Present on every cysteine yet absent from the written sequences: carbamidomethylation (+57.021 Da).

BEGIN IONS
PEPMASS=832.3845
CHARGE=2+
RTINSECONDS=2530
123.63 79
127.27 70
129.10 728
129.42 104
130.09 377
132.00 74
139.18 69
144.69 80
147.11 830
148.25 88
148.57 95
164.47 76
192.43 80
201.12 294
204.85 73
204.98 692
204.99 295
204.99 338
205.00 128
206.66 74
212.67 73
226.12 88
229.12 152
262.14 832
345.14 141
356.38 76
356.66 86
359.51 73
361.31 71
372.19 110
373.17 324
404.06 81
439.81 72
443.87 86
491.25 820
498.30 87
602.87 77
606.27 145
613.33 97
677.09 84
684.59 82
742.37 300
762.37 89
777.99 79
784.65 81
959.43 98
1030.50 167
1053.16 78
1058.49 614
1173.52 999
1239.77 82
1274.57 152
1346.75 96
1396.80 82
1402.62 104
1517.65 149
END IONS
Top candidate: DLIRDECGVDTQDK, firm, 99%
Modified residues: only the fixed ones
Monoisotopic mass: 1662.7519 Da
Bond coverage: 11 of 13
Labelled peaks: y1 (147.11), y2 (262.14), y4 (491.25), y5 (606.27), y7 (762.37), b2 (229.12), b4 (498.30), b5 (613.33), b6 (742.37), b8 (959.43), b9 (1058.49), b10 (1173.52), b11 (1274.57), b12 (1402.62), b13 (1517.65), y1-H2O (129.10), y1-NH3 (130.09), y3-H2O (372.19), y3-NH3 (373.17), a2 (201.12), a9 (1030.50), internal DTQ (345.14)

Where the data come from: Proteins were digested with trypsin. The experiment used Q Exactive as its mass spectrometer.